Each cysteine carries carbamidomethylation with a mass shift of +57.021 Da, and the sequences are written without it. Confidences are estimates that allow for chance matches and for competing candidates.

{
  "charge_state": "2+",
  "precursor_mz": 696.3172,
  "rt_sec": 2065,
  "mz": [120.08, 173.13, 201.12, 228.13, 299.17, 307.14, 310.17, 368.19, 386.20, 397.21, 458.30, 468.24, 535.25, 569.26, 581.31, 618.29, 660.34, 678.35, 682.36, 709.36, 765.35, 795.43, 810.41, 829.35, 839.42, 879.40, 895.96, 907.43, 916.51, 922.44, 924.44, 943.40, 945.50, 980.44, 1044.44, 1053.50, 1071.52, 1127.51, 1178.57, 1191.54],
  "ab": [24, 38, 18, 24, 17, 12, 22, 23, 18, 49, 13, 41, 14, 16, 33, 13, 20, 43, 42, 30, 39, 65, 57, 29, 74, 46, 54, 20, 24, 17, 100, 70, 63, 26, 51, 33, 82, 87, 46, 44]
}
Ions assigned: 307.14 is y2, 535.25 is y4, 829.35 is y6, 943.40 is y7, 1044.44 is y8, 201.12 is b2, 618.29 is y5-CH4SO, 765.35 is y6-CH4SO, 879.40 is y7-CH4SO, 1127.51 is y9-CH4SO, 173.13 is a2, 120.08 is immonium F
Match: TVFTNFM(+15.99)DLCK
Confidence: high, 99%
Elemental formula: C61H94N14O19S2 | Matched intensity: 29% | Bonds covered: 6 of 10 | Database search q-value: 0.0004 | Protein: Eukaryotic translation initiation factor 2 subunit beta (PPAR00522_LOCUS9872, A0A7S0V415) | Order taken from the database: T1-V2, F6-M7, D8-L9, C10-K11

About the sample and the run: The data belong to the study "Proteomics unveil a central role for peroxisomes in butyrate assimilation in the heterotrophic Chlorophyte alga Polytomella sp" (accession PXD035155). Source organism: Polytomella sp. SAG 198.80. Sample conditions: strain: SAG 198.80; material: cells; medium: HAP medium with acetate (1 gC/L); time: exponential growth phase. Digestion protease: trypsin. Acquired on Q Exactive HF.